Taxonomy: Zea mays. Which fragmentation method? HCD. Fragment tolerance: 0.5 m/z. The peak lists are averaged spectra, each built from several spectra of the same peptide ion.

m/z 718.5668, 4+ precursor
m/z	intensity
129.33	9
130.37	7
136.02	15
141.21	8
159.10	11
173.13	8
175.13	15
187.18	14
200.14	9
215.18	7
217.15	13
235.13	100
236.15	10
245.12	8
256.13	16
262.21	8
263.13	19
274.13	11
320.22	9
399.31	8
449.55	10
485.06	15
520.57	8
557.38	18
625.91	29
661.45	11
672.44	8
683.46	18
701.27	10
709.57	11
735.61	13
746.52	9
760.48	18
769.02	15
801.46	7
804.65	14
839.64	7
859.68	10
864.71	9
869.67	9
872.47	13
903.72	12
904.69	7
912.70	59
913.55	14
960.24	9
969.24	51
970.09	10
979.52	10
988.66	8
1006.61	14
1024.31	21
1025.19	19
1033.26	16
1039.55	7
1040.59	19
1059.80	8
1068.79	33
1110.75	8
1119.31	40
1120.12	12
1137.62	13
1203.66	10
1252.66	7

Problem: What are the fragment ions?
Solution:
262.21 y(2)
399.31 y(3)
200.14 y(3)++
557.38 y(5)
672.44 y(6)
872.47 y(8)
1137.62 y(10)
1252.66 y(11)
769.02 y(13)++
804.65 y(14)++
912.70 y(16)++
969.24 y(17)++
1033.26 y(18)++
1068.79 y(19)++
1119.31 y(20)++
746.52 y(20)+++
263.13 b(2)
320.22 b(3)
235.13 a(2)
245.12 b(2)-H2O or y(2)-NH3

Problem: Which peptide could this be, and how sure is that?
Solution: DFGTDVTAQISEAHFDHQAEDGTHDK (confidence 0.99)

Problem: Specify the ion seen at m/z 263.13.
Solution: m/z 263.13 is due to b(2), that is, the first 2 residues (DF), charge 1+.